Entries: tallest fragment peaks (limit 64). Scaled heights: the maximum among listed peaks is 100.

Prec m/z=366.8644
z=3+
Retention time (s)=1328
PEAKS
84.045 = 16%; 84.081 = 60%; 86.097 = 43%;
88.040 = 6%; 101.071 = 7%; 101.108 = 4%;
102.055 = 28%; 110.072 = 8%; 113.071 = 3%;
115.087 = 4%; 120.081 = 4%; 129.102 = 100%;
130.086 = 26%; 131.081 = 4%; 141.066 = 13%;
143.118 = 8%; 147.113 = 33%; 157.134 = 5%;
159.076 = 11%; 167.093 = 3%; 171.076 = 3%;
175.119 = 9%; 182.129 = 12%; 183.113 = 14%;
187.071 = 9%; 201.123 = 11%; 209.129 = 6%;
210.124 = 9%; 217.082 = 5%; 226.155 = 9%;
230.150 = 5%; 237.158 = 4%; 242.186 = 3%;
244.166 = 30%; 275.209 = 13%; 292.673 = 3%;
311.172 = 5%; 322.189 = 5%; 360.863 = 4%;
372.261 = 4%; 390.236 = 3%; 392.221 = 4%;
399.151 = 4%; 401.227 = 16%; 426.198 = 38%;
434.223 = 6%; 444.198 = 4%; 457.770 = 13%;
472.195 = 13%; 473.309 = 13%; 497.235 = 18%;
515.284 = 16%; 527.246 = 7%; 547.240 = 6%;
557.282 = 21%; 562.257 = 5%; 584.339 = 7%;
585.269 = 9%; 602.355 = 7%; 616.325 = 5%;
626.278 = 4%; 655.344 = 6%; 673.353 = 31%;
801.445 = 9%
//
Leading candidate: QVTDAE[-18.0106]TKPK (low) / QVTD[-18.0106]AETKPK (very low) / QVT[-18.0106]DAETKPK (very low)
Protein match: Mitotic checkpoint protein BUB3 (BUB3, O43684); Location: 315-324; Organism: Homo sapiens; Observed mass: 1097.571 Da
Assignments under the best match: 129.102: y1-H2O, 84.081: imm K-NH3, 426.198: b4-H2O, 147.113: y1, 244.166: y2, 130.086: y1-NH3, 497.235: b5-H2O, 84.045: imm Q-NH3, 473.309: y4, 210.124: b2-H2O, 226.155: y2-H2O, 101.071: a1, 584.339: y5, 88.040: imm D, 311.172: b3-H2O, 237.158: y4²⁺, 626.278: b6, 360.863: prec-H2O³⁺, 399.151: TDAE[-18.0106] internal, 101.108: imm K, 372.261: y3, 292.673: y5²⁺

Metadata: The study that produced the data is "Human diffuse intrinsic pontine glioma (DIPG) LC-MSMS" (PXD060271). The sample was taken from Homo sapiens. Protease used: trypsin. Peptides were fragmented with HCD and the spectra were recorded on Q Exactive HF.